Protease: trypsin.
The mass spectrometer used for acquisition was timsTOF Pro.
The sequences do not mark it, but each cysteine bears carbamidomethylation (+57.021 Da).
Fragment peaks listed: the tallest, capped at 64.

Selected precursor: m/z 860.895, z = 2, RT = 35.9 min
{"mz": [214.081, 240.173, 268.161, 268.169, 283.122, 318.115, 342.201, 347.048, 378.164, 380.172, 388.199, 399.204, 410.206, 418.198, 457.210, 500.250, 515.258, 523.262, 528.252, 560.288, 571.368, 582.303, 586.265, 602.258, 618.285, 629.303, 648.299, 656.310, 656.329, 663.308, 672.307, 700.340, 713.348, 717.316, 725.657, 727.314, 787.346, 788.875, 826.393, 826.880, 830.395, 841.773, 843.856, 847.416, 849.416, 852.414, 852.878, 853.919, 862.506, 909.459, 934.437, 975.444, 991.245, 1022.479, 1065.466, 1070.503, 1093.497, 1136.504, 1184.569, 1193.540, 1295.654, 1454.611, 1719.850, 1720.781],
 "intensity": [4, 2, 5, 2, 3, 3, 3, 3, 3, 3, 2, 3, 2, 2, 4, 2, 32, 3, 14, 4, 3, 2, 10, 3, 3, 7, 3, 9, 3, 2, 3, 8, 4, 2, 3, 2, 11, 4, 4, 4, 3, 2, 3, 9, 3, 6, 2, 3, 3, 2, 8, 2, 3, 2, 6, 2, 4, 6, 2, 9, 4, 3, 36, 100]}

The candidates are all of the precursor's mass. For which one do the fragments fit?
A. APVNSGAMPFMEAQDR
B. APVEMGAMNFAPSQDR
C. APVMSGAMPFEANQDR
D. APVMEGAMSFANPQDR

The answer is D, APVMEGAMSFANPQDR. For the b and y ions, the match counts are 4 for A, 10 for B, 5 for C and 15 for D.

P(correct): 0.99
What each peak is: y3 = 418.198 | y4 = 515.258 | y5 = 629.303 | y6 = 700.340 | y7 = 847.416 | y8 = 934.437 | y9 = 1065.466 | y10 = 1136.504 | y11 = 1193.540 | y13²⁺ = 727.314 | b3 = 268.169 | b4 = 399.204 | b5 = 528.252 | b7 = 656.310 | b8 = 787.346 | y7-NH3 = 830.395 | a3 = 240.173 | precursor = 1720.781 | internal MEG = 318.115 | internal PVME = 457.210